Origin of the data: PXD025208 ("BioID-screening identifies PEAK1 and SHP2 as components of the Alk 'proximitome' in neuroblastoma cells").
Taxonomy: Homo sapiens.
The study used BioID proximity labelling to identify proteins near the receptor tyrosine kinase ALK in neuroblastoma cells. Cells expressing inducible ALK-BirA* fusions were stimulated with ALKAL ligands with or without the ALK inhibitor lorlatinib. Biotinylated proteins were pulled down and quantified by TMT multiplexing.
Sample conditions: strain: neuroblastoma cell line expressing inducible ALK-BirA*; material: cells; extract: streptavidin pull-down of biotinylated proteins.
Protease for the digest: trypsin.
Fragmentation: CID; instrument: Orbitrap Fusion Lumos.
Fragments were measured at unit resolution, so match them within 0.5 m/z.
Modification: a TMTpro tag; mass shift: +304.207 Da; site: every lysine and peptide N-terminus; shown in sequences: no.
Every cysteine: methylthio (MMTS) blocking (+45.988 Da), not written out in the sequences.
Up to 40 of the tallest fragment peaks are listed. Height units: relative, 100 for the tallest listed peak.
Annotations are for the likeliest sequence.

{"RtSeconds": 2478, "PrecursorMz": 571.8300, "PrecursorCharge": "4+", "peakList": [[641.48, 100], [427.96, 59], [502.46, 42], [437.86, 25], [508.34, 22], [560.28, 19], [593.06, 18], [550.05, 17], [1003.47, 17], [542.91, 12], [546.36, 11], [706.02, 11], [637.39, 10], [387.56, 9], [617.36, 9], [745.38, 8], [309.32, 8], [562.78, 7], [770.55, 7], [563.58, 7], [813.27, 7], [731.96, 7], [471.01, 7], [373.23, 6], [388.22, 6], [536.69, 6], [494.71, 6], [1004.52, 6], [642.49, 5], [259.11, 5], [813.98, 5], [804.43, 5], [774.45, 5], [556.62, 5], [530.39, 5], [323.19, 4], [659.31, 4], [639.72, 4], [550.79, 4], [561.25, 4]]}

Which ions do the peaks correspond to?
309.32 b4++, 427.96 y6+++, 437.86 b6++, 502.46 b7++, 508.34 y2+, 546.36 b3+, 593.06 y5++, 617.36 b4+, 637.39 y3+, 641.48 y6++, 706.02 y7++, 745.38 b5+, 770.55 y8++, 1003.47 b7+, 1004.52 b7+ isotope

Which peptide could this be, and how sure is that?
AVAAQEEPDKEGK
Posterior probability: 99%

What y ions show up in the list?
y2, y3, y5, y6, y7 and y8.

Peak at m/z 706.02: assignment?
What appears at m/z 706.02 is y7++, namely the last 7 residues (EPDKEGK), charge 2+.

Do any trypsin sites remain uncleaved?
The peptide has 1, after K10.

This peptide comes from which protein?
Lysine-specific demethylase 9 (RSBN1, Q5VWQ0), residues 61 to 73.